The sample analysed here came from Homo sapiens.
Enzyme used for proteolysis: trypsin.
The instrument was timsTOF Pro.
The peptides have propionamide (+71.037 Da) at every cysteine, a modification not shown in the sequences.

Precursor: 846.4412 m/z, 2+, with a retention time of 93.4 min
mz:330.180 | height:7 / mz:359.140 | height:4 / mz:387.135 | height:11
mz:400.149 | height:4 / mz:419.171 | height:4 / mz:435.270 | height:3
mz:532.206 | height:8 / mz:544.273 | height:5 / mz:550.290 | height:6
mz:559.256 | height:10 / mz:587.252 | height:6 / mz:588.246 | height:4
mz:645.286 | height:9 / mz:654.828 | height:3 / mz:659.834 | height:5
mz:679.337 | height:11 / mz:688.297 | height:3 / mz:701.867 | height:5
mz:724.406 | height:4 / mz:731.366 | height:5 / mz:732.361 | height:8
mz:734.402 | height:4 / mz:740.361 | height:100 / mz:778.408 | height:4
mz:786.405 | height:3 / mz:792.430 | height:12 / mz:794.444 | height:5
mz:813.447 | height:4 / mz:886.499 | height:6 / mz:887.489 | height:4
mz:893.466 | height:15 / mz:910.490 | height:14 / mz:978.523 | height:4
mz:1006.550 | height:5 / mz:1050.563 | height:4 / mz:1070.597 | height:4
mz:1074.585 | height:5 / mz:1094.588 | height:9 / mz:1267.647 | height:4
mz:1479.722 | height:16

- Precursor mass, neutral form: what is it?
  By the relation M = (m/z − 1.00728) × 2, M is 1690.868 Da.

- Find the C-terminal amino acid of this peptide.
  R = arginine.

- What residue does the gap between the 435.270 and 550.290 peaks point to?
  Observed 115.020, residue mass 115.027, matched to aspartate (D).

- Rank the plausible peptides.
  {"VIPDCSLTLEDFLR": 0.99}

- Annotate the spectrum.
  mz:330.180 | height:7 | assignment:? / mz:359.140 | height:4 | assignment:? / mz:387.135 | height:11 | assignment:int(PDC)
mz:400.149 | height:4 | assignment:? / mz:419.171 | height:4 | assignment:? / mz:435.270 | height:3 | assignment:y3
mz:532.206 | height:8 | assignment:? / mz:544.273 | height:5 | assignment:? / mz:550.290 | height:6 | assignment:y4
mz:559.256 | height:10 | assignment:? / mz:587.252 | height:6 | assignment:int(PDCSL) / mz:588.246 | height:4 | assignment:?
mz:645.286 | height:9 | assignment:? / mz:654.828 | height:3 | assignment:? / mz:659.834 | height:5 | assignment:?
mz:679.337 | height:11 | assignment:y5 / mz:688.297 | height:3 | assignment:int(PDCSLT) / mz:701.867 | height:5 | assignment:?
mz:724.406 | height:4 | assignment:? / mz:731.366 | height:5 | assignment:y12-H2O++ / mz:732.361 | height:8 | assignment:?
mz:734.402 | height:4 | assignment:? / mz:740.361 | height:100 | assignment:y12++ / mz:778.408 | height:4 | assignment:?
mz:786.405 | height:3 | assignment:? / mz:792.430 | height:12 | assignment:y6 / mz:794.444 | height:5 | assignment:?
mz:813.447 | height:4 | assignment:? / mz:886.499 | height:6 | assignment:? / mz:887.489 | height:4 | assignment:?
mz:893.466 | height:15 | assignment:y7 / mz:910.490 | height:14 | assignment:? / mz:978.523 | height:4 | assignment:?
mz:1006.550 | height:5 | assignment:y8 / mz:1050.563 | height:4 | assignment:? / mz:1070.597 | height:4 | assignment:?
mz:1074.585 | height:5 | assignment:? / mz:1094.588 | height:9 | assignment:? / mz:1267.647 | height:4 | assignment:y10
mz:1479.722 | height:16 | assignment:y12

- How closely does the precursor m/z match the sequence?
  Referenced to the computed m/z of 846.4373, the error is +4.6 ppm.

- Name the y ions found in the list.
  y3, y4, y5, y6, y7, y8, y10 and y12.